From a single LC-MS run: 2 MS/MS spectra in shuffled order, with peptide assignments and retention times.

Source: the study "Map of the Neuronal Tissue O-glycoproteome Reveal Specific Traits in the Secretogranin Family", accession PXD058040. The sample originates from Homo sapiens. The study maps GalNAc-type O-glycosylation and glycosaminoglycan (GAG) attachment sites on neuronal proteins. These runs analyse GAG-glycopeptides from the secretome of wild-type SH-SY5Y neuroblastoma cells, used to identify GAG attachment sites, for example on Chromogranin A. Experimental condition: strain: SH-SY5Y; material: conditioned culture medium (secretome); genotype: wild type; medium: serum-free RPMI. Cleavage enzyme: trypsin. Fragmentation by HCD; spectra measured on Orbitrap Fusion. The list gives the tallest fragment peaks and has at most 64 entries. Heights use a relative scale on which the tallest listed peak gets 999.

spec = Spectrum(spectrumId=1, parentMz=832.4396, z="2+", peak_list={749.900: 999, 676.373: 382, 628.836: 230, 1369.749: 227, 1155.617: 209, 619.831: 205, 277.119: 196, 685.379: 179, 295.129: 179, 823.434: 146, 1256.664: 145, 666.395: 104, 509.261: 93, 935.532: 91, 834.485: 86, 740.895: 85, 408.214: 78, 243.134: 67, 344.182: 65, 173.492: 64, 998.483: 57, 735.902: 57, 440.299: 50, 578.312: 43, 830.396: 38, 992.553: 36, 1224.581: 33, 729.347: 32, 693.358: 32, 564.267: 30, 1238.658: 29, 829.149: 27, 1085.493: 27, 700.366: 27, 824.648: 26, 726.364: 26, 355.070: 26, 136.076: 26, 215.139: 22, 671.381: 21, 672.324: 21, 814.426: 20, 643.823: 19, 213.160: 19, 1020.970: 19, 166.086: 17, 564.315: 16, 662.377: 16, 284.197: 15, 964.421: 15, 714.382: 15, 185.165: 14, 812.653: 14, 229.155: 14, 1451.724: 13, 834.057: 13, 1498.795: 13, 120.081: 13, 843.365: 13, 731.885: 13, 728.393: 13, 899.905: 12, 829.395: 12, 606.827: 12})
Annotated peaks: 166.086: y1, 295.129: y2, 408.214: y3, 509.261: y4, 672.324: y5, 729.347: y6, 830.396: y7, 998.483: y9, 1224.581: y11, 1451.724: y13, 726.364: y13++, 213.160: b2, 284.197: b3, 440.299: b4, 666.395: b6, 834.485: b8, 935.532: b9, 992.553: b10, 1155.617: b11, 578.312: b11++, 1256.664: b12, 628.836: b12++, 1369.749: b13, 685.379: b13++, 1498.795: b14, 749.900: b14++, 277.119: y2-H2O, 1238.658: b12-H2O, 619.831: b12-H2O++, 676.373: b13-H2O++, 740.895: b14-H2O++, 185.165: a2, 823.434: precursor-H2O++, 215.139: int TL, 243.134: int LE, 344.182: int TLE, 120.081: Imm-F, 136.076: Imm-Y
Candidate: LVARPEPATGYTLEF - 0.99
Recorded at 50.5 min

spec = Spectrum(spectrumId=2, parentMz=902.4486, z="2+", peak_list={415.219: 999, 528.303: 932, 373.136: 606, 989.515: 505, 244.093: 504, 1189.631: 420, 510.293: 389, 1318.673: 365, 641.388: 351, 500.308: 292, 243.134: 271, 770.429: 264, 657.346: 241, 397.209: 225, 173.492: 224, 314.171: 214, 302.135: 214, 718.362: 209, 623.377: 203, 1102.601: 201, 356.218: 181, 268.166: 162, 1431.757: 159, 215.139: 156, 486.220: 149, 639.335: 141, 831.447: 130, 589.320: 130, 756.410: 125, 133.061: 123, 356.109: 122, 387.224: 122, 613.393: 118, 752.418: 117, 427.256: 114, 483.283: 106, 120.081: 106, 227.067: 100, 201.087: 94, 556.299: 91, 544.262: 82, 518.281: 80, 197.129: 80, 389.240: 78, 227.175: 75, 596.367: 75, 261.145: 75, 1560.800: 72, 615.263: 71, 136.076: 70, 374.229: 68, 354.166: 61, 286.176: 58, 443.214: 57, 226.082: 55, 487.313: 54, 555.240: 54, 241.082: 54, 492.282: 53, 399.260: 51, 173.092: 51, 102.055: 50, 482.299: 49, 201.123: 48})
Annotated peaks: 389.240: y3, 518.281: y4, 589.320: y5, 718.362: y6, 831.447: y7, 989.515: y9, 1102.601: y10, 1189.631: y11, 1318.673: y12, 1431.757: y13, 1560.800: y14, 244.093: b2, 373.136: b3, 486.220: b4, 615.263: b5, 226.082: b2-H2O, 227.067: b2-NH3, 356.109: b3-NH3, 314.171: int AIE, 443.214: int IEAE, 102.055: Imm-E
Candidate: DQELESLSAIEAELEK - 0.99
Recorded at 61.3 min